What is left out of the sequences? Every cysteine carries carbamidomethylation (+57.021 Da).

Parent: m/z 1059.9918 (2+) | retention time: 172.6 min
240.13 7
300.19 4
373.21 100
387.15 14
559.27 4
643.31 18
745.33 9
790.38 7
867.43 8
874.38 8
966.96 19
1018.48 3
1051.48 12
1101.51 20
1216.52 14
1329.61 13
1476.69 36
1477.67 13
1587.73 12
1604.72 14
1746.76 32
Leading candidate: ADAEKQFLDNLEGEADPEK
Confidence in the match: 99%
Next best: none found
Monoisotopic mass: 2117.9753 Da
Precursor mass error: -3.0 ppm
Explained intensity: 91%
Bonds covered: 11 of 18
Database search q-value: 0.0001
Protein's organism: Pseudomonas putida
Neutral mass: 2117.969 Da
Order not fixed by the main ion series: A1-D2, A3-E4, N10-L11, G13-E14, A15-D16, P17-K19
Peak annotations:
- y3+, 373.21
- b4+, 387.15
- y5+, 559.27
- b6+, 643.31
- y7+, 745.33
- b7+, 790.38
- y8+, 874.38
- y17++, 966.96
- b9+, 1018.48
- precursor-NH3++, 1051.48
- y10+, 1101.51
- y11+, 1216.52
- y12+, 1329.61
- y13+, 1476.69
- y14-NH3+, 1587.73
- y14+, 1604.72
- b16+, 1746.76

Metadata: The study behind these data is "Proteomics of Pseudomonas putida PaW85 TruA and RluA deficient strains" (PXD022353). The sample was obtained from Pseudomonas putida KT2440. Conditions of this sample: strain: PaW85 (KT2440 isogenic); material: whole cells; genotype: truA deletion; medium: M9 glucose + casamino acids; time: mid-log phase. Proteolysis was carried out with trypsin. The peptides were measured on LTQ Orbitrap XL.